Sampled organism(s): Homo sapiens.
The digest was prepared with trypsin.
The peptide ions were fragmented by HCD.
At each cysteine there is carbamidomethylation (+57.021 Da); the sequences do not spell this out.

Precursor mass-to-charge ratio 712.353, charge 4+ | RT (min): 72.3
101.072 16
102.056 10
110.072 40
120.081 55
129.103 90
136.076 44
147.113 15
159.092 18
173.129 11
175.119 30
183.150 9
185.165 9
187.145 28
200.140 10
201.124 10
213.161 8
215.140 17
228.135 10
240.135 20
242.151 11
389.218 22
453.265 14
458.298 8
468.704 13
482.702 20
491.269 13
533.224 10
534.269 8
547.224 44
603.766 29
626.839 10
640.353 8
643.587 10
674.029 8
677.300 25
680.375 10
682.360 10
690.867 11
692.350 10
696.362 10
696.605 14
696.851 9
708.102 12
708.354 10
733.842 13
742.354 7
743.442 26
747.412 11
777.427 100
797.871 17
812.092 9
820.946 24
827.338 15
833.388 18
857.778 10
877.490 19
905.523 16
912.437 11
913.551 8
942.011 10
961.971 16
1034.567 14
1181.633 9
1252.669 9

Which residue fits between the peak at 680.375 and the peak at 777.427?
The residue mass of proline (P) is 97.053, which matches the gap of 97.052.

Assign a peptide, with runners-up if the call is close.
M[Oxidation]EHVQADHELFLQAFEKPTQIYR - 0.99

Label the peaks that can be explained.
immonium Q: 101.072
immonium E: 102.056
immonium H: 110.072
immonium F: 120.081
immonium Y: 136.076
y1: 175.119
internal-VQ-CO: 200.140
internal-VQ: 228.135
internal-LQ: 242.151
y6^2: 389.218
y7^2: 453.265
b8^2: 482.702
b9^2: 547.224
b10^2: 603.766
y10^2: 626.839
y16^3: 674.029
b11^2: 677.300
y5: 680.375
y11-NH3^2: 682.360
y11^2: 690.867
parent-NH3^4: 708.102
parent-NH3^4 13C: 708.354
b12^2: 733.842
y12^2: 747.412
y6: 777.427
b13^2: 797.871
y13^2: 820.946
b7: 827.338
b14^2: 833.388
y14^2: 877.490
y7: 905.523
y15^2: 942.011
y8: 1034.567
y9: 1181.633
y10: 1252.669